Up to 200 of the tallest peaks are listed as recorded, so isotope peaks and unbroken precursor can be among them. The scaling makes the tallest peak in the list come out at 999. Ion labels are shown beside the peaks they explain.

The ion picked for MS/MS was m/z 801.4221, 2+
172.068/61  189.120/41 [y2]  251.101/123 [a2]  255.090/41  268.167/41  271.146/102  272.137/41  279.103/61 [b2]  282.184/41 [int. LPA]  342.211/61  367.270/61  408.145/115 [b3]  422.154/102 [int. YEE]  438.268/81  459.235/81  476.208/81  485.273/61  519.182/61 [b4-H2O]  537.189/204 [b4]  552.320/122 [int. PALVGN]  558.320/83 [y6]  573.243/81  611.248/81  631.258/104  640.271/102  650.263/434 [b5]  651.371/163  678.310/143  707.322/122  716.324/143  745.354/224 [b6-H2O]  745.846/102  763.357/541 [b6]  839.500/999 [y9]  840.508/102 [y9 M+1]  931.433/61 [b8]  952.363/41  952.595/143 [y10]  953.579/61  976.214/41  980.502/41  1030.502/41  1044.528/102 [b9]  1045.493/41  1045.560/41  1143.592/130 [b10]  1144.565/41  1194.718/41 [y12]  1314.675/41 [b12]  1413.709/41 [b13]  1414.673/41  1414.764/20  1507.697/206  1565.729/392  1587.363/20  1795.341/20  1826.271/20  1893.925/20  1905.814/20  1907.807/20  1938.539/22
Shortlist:
- DYEELLPALVGNVGL (prob. 0.99)
Modifications: none | Chemical formula: C73H116N16O24 | Theoretical neutral mass: 1600.8348 Da | Precursor mass error: -3.2 ppm | Peptide ends: one end was not made by the enzyme | Order not shown by the fragments: D1-Y2, P7-A8, G11-N12, G14-L15

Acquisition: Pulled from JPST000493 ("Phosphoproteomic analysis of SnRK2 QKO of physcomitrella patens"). Sample conditions: organism: Physcomitrella patens. The proteins had been digested by trypsin. Acquisition instrument: TripleTOF 5600.